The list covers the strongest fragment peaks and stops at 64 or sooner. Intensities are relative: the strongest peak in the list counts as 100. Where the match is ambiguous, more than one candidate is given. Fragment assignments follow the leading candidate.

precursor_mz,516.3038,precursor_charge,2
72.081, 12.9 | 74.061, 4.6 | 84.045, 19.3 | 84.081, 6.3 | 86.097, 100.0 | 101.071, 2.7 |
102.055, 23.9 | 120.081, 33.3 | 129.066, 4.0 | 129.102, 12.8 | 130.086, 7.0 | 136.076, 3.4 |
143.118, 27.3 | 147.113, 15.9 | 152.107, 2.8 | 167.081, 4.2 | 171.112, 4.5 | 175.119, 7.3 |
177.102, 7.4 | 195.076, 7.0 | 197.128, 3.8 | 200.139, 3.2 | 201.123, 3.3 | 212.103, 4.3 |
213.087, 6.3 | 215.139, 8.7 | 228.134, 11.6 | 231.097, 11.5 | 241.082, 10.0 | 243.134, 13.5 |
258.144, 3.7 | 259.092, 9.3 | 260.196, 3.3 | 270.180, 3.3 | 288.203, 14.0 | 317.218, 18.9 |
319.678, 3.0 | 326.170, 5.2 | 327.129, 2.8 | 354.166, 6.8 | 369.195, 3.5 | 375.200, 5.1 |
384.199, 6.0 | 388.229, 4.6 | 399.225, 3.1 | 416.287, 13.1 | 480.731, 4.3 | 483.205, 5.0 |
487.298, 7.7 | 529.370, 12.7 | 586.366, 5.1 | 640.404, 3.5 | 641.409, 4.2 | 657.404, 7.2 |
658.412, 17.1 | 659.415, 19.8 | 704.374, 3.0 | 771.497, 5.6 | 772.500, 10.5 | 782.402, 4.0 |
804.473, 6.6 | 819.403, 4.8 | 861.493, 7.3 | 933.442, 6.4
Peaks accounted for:
y1 +R: 175.119
y4 +GVG: 388.229
y5 +V: 487.298
y6 +V: 586.366
y7 +A: 657.404
y8 +F: 804.473
y9 +G: 861.493
b1 +(+57.02)-L: 171.112
b2 +G: 228.134
b3 +F: 375.200
a1: 143.118
a2: 200.139
internal AVV: 270.180
immonium V: 72.081
immonium L/I: 86.097
immonium F: 120.081
Hits:
- (+57.02)-LGFAVVGVGR (likely, 75%)

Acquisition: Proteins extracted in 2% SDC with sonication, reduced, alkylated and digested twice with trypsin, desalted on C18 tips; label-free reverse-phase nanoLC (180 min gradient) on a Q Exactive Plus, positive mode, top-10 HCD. Sample conditions: organism: Synechococcus; treatment: cyanophage infection. Peptides were produced with trypsin as the protease. The fragmentation method was HCD.